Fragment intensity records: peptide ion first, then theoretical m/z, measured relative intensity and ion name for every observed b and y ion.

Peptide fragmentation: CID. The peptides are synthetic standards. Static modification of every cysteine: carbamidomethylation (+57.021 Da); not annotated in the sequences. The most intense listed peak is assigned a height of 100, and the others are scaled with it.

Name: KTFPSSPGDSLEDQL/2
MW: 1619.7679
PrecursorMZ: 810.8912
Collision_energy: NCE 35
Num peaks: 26
260.160 3 y2
373.198 3 b7++
375.187 7 y3
377.218 19 b3
474.271 3 b4
504.230 4 y4
559.280 1 b11++
561.303 16 b5
617.314 5 y5
623.801 4 b12++
648.335 79 b6
681.315 12 b13++
704.346 13 y6
745.388 88 b7
802.409 15 b8
876.395 2 y8
917.436 23 b9
973.447 100 y9
1004.468 8 b10
1060.479 21 y10
1117.552 27 b11
1147.511 4 y11
1244.564 66 y12
1246.595 32 b12
1361.622 20 b13
1391.633 9 y13

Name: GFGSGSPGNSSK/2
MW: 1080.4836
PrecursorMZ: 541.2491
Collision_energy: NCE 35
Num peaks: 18
205.097 16 b2
234.145 4 y2
262.119 8 b3
321.177 10 y3
349.151 14 b4
406.172 8 b5
439.204 40 y10++
492.241 4 y5
493.204 20 b6
512.738 4 y11++
589.294 100 y6
590.257 20 b7
676.326 26 y7
733.348 62 y8
761.321 2 b9
820.380 20 y9
848.353 4 b10
877.401 62 y10

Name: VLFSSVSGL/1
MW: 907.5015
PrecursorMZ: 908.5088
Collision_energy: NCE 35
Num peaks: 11
360.228 6 b3
375.224 6 y4
447.260 9 b4
462.256 9 y5
534.292 31 b5
549.288 30 y6
633.361 100 b6
696.356 65 y7
720.393 56 b7
777.414 44 b8
809.440 4 y8

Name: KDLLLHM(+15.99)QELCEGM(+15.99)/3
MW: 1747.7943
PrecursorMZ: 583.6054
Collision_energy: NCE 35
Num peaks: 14
166.053 2 y1
223.075 8 y2
352.117 4 y3
498.271 3 b8++
512.148 6 y4
562.792 29 b9++
619.334 27 b10++
625.232 2 y5
699.349 49 b11++
720.440 1 b6
754.275 2 y6
763.871 77 b12++
792.381 100 b13++
810.857 2 y13++

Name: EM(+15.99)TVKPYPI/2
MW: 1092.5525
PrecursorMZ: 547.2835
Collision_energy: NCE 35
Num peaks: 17
229.155 100 y2
277.085 7 b2
378.133 2 b3
392.218 2 y3
409.245 7 y7++
433.210 1 b7++
477.201 6 b4
481.736 30 b8++
482.762 21 y8++
489.271 15 y4
605.296 1 b5
617.366 68 y5
702.349 1 b6
716.434 7 y6
817.482 22 y7
865.412 18 b7
962.465 2 b8

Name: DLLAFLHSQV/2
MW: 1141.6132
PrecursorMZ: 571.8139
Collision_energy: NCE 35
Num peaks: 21
229.118 14 b2
246.145 1 y2
333.177 1 y3
342.202 18 b3
401.216 1 y7++
405.729 1 b7++
413.239 14 b4
449.245 5 b8++
457.758 26 y8++
470.236 6 y4
513.274 100 b9++
560.308 9 b5
583.320 6 y5
673.392 5 b6
730.388 17 y6
801.425 25 y7
810.451 6 b7
897.483 7 b8
914.509 13 y8
1025.542 23 b9
1027.594 2 y9

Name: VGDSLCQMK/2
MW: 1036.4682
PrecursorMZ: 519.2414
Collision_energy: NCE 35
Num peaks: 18
147.113 1 y1
157.097 7 b2
272.124 25 b3
278.153 13 y2
340.167 3 y5++
359.156 15 b4
406.212 24 y3
441.196 21 y7++
469.707 11 y8++
472.240 31 b5
566.242 100 y4
632.271 7 b6
679.327 40 y5
760.329 9 b7
766.359 57 y6
881.386 60 y7
891.370 22 b8
938.407 70 y8

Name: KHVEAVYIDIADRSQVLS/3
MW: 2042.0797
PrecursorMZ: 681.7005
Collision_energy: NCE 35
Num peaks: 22
219.134 2 y2
318.202 1 y3
414.224 1 b7++
446.261 1 y4
470.766 2 b8++
528.280 2 b9++
533.293 3 y5
584.822 6 b10++
608.830 48 y11++
620.340 11 b11++
664.378 20 b6
755.904 3 b13++
775.415 1 y14++
799.420 5 b14++
804.421 4 y7
827.441 2 b7
863.450 31 b15++
875.458 3 y8
912.984 100 b16++
940.525 1 b8
958.000 8 y17++
969.526 7 b17++

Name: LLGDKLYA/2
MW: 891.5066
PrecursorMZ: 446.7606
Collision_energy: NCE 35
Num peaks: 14
227.175 32 b2
253.118 4 y2
284.197 1 b3
333.676 1 y6++
390.219 2 y7++
399.224 2 b4
402.237 11 b7++
494.297 1 y4
527.319 1 b5
609.324 1 y5
640.403 5 b6
666.346 100 y6
779.430 5 y7
803.466 9 b7

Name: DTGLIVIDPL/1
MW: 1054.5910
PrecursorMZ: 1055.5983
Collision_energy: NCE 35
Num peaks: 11
387.187 4 b4
500.271 15 b5
556.334 5 y5
599.340 47 b6
669.418 3 y6
712.424 58 b7
782.502 1 y7
827.451 100 b8
839.524 1 y8
924.504 3 b9
940.571 1 y9

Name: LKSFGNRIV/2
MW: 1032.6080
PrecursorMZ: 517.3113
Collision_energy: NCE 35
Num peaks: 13
242.186 16 b2
329.218 6 b3
387.271 2 y3
402.230 5 b7++
458.772 48 b8++
460.769 22 y8++
476.287 3 b4
501.314 3 y4
558.336 13 y5
705.404 18 y6
792.436 100 y7
803.452 2 b7
916.536 2 b8